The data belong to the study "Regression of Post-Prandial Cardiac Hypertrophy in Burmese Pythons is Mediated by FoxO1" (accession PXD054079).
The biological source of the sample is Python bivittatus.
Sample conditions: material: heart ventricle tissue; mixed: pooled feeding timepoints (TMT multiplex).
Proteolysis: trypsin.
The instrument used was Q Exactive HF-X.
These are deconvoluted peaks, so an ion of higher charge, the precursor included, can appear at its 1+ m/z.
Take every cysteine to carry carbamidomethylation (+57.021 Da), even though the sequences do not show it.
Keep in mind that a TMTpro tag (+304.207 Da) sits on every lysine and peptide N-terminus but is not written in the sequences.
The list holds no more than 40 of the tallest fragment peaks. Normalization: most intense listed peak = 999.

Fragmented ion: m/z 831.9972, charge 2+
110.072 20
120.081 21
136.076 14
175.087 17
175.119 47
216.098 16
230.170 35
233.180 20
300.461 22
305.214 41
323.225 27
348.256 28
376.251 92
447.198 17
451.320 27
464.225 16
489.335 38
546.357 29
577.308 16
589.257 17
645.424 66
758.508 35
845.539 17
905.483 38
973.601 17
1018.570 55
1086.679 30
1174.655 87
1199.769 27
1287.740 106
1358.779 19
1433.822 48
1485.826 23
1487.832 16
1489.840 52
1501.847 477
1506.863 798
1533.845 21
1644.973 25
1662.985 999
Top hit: ALGVLSQLIW[Oxidation]SR
Posterior probability: 75%
Next best: none close
Precursor neutral mass: 1661.980 Da
Peak annotations: y1 at 175.12; whole tag at 305.21; a1 at 348.26; b1 at 376.25; y3-17 at 447.20; y3 at 464.23; b2 at 489.34; b3 at 546.36; y4 at 577.31; b4 at 645.42; b5 at 758.51; b6 at 845.54; y7 at 905.48; b7 at 973.60; y8 at 1018.57; b8 at 1086.68; y10 at 1174.66; b9 at 1199.77; y11 at 1287.74; parent at 1662.99